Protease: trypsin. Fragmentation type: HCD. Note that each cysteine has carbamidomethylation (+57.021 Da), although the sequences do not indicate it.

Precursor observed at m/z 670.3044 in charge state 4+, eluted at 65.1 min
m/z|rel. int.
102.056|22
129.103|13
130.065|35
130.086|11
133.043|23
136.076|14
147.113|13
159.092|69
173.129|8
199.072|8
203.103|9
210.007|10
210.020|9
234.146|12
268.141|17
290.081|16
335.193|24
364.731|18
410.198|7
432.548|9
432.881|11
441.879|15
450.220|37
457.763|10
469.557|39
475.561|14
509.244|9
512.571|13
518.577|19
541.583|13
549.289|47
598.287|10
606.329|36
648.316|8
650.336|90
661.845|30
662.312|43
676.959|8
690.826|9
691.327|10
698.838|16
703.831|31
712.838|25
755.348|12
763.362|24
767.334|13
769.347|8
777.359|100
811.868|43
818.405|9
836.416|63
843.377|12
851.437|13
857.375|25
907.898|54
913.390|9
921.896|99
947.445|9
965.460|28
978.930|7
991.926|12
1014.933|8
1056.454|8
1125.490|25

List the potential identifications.
  (-17.03)-QRPYGSHRETQTECEWTVDTSK: firm, 99%

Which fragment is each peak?
102.056 = Imm-E, 129.103 = y1-H2O, 130.086 = y1-NH3, 133.043 = Imm-C(cam), 136.076 = Imm-Y, 147.113 = y1, 234.146 = y2, 268.141 = b2, 290.081 = int. EC, 335.193 = y3, 410.198 = y7-NH3++, 441.879 = b11+++, 450.220 = y4, 475.561 = b12+++, 518.577 = b13+++, 549.289 = y5, 598.287 = b10++, 650.336 = y6, 662.312 = b11++, 676.959 = b16+++, 703.831 = b12-H2O++, 712.838 = b12++, 777.359 = b13++, 818.405 = y7-H2O, 836.416 = y7, 857.375 = b14++, 913.390 = b15-NH3++, 921.896 = b15++, 1014.933 = b16++, 1056.454 = b17-H2O++, 1125.490 = y9

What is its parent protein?
Desmoplakin (DSP, P15924), residues 1944 to 1965.

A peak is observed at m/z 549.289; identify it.
At m/z 549.289: y5, corresponding to the last 5 residues (VDTSK), charge 1+.

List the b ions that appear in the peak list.
b2, b10, b11, b12, b13, b14, b15 and b16.

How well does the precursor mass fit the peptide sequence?
Error +2.2 ppm vs. calculated m/z 670.3029.